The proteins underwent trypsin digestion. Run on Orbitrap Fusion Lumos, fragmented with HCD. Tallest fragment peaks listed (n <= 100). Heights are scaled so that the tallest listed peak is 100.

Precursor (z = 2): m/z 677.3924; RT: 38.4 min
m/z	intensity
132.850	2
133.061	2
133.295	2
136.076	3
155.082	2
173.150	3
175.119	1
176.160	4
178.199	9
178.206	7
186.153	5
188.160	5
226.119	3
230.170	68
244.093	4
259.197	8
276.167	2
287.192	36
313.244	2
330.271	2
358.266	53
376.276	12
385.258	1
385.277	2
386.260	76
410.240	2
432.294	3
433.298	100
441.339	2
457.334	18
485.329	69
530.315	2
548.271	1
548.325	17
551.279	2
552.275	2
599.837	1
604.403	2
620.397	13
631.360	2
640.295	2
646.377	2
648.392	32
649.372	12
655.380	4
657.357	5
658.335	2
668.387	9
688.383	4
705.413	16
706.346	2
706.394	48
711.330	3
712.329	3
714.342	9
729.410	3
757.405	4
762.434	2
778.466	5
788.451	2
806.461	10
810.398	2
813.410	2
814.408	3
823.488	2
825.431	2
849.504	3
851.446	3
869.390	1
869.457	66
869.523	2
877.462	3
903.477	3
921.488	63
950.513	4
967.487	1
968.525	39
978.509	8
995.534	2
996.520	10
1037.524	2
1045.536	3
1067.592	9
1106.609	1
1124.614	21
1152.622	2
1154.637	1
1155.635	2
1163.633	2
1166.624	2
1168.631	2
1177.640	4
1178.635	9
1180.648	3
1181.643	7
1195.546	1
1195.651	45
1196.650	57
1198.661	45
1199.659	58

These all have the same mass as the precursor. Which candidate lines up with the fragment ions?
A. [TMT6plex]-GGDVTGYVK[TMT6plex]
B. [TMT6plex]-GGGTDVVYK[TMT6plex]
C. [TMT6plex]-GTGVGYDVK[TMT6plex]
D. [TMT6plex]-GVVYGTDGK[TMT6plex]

D, i.e. [TMT6plex]-GVVYGTDGK[TMT6plex]. b and y ions with a match: 4 for A, 4 for B, 4 for C and 16 for D.

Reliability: near certain
Peak assignments:
imm Y 136.08
whole tag 230.17
a1 259.20
b1 287.19
a2 358.27
y1 376.28
b2 386.26
y2 433.30
a3 457.33
b3 485.33
y3-H2O 530.32
y3 548.33
a4 620.40
y4-H2O 631.36
b4 648.39
y4 649.37
parent-H2O++ 668.39
y5-H2O 688.38
b5 705.41
y5 706.39
a6 778.47
b6-H2O 788.45
b6 806.46
y6-H2O 851.45
y6 869.46
b7-H2O 903.48
b7 921.49
y7-H2O 950.51
y7 968.53
b8 978.51
y8 1067.59